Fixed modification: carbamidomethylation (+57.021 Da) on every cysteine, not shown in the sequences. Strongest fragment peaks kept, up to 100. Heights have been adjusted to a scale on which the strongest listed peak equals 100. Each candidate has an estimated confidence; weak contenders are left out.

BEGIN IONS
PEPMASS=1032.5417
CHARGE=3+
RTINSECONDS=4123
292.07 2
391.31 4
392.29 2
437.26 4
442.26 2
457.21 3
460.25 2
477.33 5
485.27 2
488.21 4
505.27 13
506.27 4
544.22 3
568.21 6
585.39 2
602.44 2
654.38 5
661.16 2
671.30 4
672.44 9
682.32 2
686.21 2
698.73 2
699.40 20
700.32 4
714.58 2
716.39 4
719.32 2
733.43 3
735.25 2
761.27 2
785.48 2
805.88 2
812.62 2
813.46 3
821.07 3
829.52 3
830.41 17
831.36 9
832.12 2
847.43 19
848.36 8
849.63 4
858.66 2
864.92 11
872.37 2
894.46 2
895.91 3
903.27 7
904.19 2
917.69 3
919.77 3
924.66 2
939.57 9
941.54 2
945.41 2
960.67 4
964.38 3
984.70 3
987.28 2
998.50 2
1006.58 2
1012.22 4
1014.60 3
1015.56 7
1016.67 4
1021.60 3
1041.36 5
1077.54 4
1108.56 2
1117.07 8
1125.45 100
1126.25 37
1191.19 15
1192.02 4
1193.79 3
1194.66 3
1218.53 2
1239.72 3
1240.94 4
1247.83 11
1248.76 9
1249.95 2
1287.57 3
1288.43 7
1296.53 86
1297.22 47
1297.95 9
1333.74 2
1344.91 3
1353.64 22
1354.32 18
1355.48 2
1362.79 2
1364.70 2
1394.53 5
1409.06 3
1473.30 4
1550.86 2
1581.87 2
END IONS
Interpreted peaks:
y5 672.44
y15(2+) 785.48
y16(2+) +A 821.07
y20(2+) 1041.36
y22(2+) +PA 1125.45
y24(2+) +NM 1247.83
y25(2+) +P 1296.53
y25(3+) 864.92
y26(2+) +N 1353.64
b3 +YVQ 391.31
b4 +N 505.27
b5 +P 602.44
b6 +N 716.39
b7 +M 847.43
b9 +PA 1015.56
b4-NH3 488.21
b7-NH3 830.41
b9-NH3 998.50
b6-NH3 or y13(2+) 699.40
y8-H2O or y27-H2O(3+) 939.57
b4+i 506.27
b7-NH3+i 831.36
b7+i 848.36
b9+i 1016.67
Putative peptide: YVQNPNMPANQVVATALAQGAVADEVLRR (probable, 90%)
Modified residues: none | Calculated mass: 3094.5982 Da | Share of listed intensity explained: 52% | Backbone bonds with an ion: 9 of 28 | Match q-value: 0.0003 | Protein: Lipoprotein (L860_08595, A0A9X5LSU3) | Protein's organism: Cutibacterium granulosum

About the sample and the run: The sample was taken from Cutibacterium granulosum DSM 20700. Enzymatic digestion was performed using trypsin. Setup: Orbitrap Fusion Lumos, CID. Fragment m/z values are accurate only to about 0.5.